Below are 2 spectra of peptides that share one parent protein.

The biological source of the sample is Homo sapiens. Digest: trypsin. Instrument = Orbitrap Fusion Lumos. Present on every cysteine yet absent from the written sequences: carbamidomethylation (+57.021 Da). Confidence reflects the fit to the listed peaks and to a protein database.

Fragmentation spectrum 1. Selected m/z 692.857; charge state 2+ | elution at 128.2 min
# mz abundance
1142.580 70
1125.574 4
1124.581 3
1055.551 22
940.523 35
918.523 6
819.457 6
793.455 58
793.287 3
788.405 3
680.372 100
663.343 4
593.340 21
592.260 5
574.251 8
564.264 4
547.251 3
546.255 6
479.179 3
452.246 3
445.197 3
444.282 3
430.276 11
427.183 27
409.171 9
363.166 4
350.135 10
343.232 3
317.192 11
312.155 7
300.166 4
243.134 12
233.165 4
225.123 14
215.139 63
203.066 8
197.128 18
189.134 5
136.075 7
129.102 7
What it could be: {"ELSDFISYLQR[Methyl]": 0.90}
Explained peaks: {"immonium Y": 136.075, "y1": 189.134, "int(SD)": 203.066, "a2": 215.139, "b2-H2O": 225.123, "b2": 243.134, "y2-NH3": 300.166, "b3-H2O": 312.155, "y2": 317.192, "int(SDF)": 350.135, "b4-H2O": 427.183, "y3": 430.276, "a5": 564.264, "b5-H2O": 574.251, "b5": 592.260, "y4": 593.340, "y5-NH3": 663.343, "y5": 680.372, "y6": 793.455, "y7": 940.523, "y8": 1055.551, "y9-H2O": 1124.581, "y9-H2O iso1": 1125.574, "y9": 1142.580}

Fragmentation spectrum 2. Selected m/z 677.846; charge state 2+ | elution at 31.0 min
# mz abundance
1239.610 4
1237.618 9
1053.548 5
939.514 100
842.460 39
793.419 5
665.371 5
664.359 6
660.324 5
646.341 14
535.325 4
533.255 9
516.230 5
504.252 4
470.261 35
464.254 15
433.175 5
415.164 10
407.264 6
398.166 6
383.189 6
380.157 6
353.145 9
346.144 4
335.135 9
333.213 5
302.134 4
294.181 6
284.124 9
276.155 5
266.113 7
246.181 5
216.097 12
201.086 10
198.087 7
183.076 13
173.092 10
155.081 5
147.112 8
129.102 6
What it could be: {"EATNPPVIQEEK": 0.99}
Explained peaks: {"y1-H2O": 129.102, "y1": 147.112, "a2": 173.092, "b2-H2O": 183.076, "int(TN-H2O)": 198.087, "b2": 201.086, "int(TN)": 216.097, "y2": 276.155, "b3-H2O": 284.124, "int(PPV)": 294.181, "b3": 302.134, "b4-H2O": 398.166, "int(PPVI)": 407.264, "y8²⁺": 470.261, "y4-NH3": 516.230, "y4": 533.255, "int(PPVIQ)": 535.325, "y5": 646.341, "y7": 842.460, "y8": 939.514, "y9": 1053.548}

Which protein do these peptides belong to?
Protein disulfide-isomerase A3 (PDIA3, P30101).

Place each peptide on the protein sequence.
ELSDFISYLQR (472-482), EATNPPVIQEEK (483-494).

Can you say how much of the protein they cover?
Coverage = 23/505 residues = 5%.